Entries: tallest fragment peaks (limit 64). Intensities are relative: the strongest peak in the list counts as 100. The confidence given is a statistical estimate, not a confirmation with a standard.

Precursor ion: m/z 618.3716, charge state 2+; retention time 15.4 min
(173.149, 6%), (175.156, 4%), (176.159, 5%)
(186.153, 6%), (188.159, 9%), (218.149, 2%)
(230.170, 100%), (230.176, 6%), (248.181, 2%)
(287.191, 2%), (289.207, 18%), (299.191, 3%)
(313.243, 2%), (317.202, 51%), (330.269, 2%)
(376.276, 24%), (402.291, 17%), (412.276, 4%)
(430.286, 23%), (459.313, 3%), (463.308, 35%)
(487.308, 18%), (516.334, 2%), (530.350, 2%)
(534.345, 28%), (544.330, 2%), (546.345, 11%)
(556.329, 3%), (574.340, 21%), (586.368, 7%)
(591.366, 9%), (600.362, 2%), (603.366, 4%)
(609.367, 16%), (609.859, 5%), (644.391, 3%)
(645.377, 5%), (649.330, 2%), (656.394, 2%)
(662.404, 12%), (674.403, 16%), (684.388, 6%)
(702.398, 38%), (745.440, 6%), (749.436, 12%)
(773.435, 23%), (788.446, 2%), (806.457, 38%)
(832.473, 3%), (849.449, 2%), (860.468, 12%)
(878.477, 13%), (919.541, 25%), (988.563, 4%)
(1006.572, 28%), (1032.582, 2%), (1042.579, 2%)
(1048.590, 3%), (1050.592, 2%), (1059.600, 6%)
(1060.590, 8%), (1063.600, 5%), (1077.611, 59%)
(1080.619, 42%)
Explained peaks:
376.276 → y1 +K[TMT6plex]
463.308 → y2 +S
534.345 → y3 +A
662.404 → y4 +Q
749.436 → y5 +S
806.457 → y6 +G
919.541 → y7 +L
317.202 → b1 +[TMT6plex]-S
430.286 → b2 +L
487.308 → b3 +G
574.340 → b4 +S
702.398 → b5 +Q
773.435 → b6 +A
860.468 → b7 +S
516.334 → y3-18
644.391 → y4-18
645.377 → y4-17
788.446 → y6-18
412.276 → b2-18
556.329 → b4-18
684.388 → b5-18
289.207 → a1
402.291 → a2
459.313 → a3
546.345 → a4
674.403 → a5
745.440 → a6
832.473 → a7
609.367 → prec-18^2
609.859 → prec-17^2
230.170 → cleaved tag
Assignment: [TMT6plex]-SLGSQASK[TMT6plex]
Reliability: near certain, 99%
Molecular formula: C47[13C]8H96N12[15N]2O17; Monoisotopic mass: 1234.7287 Da; Error: -0.0 ppm; Intensity explained: 69%; Bond coverage: 7 of 7; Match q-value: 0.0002; Protein: protein-ribulosamine 3-kinase (Fn3k, D3ZZU8); Neutral mass: 1234.729 Da; Residues the ladder does not order: none

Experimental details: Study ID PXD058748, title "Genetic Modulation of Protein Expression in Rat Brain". The sample comes from Rattus norvegicus. Digestion protease: trypsin. Instrument = Orbitrap Fusion; fragmentation = HCD.